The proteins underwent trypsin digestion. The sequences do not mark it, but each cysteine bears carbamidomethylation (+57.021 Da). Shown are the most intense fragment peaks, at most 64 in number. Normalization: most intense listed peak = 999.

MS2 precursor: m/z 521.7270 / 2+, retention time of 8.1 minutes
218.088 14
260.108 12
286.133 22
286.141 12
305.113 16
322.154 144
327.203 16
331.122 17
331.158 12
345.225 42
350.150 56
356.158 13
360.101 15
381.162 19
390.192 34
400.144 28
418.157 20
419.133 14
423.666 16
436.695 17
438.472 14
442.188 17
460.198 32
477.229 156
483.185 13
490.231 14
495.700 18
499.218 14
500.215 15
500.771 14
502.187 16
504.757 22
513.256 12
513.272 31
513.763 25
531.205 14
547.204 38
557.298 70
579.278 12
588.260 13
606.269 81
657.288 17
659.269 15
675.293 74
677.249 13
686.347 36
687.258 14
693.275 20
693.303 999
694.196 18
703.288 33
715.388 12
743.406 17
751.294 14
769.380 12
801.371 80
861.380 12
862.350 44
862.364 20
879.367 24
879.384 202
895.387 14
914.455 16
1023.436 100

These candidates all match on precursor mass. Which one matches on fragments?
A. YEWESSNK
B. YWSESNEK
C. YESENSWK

Selected: B, YWSESNEK.

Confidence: firm, 99%
Identified fragments: y3 at 390.192; y4 at 477.229; y5 at 606.269; y6 at 693.303; y7 at 879.384; b2 at 350.150; y4-NH3 at 460.198; y5-H2O at 588.260; y6-H2O at 675.293; y7-H2O at 861.380; y7-NH3 at 862.364; a2 at 322.154; int ESN at 331.122; int SESN at 418.157